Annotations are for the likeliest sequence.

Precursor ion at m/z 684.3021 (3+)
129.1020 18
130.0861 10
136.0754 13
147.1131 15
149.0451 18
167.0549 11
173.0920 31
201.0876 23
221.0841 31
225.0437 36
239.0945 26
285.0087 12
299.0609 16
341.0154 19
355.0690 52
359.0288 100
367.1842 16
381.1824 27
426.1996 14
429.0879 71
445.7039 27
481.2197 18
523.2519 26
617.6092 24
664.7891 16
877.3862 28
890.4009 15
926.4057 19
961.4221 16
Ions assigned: 129.1020 y1-H2O, 130.0861 y1-NH3, 147.1131 y1, 173.0920 a2, 201.0876 b2, 426.1996 int(PAAAD), 445.7039 y8++, 481.2197 b10++, 523.2519 int(PPAAAD), 617.6092 y18+++, 664.7891 y12++, 877.3862 y17++, 890.4009 y8, 961.4221 b10
Best hit: AEPPAAADTHEAGDQNEAEK
ID confidence: fairly high
Mass error: -1.5 ppm | Backbone bonds with an ion: 6 of 19 | Measured neutral mass: 2049.884 Da | Cleavage: one end was not made by the enzyme | Order taken from the database: A1-E2, P4-D8, T9-H10, E11-A12, G13-E19

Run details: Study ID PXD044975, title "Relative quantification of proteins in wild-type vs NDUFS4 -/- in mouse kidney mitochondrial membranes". The sample was obtained from Mus musculus. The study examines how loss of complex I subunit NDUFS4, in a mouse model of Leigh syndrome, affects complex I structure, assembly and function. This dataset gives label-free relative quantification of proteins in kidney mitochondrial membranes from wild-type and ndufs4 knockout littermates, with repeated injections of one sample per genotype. Sample conditions: material: kidney mitochondrial membranes; genotype: wild type; health: healthy; time: age 4-5 weeks. The proteins had been digested by trypsin. The measurements used Q Exactive HF as the mass spectrometer and HCD for fragmentation.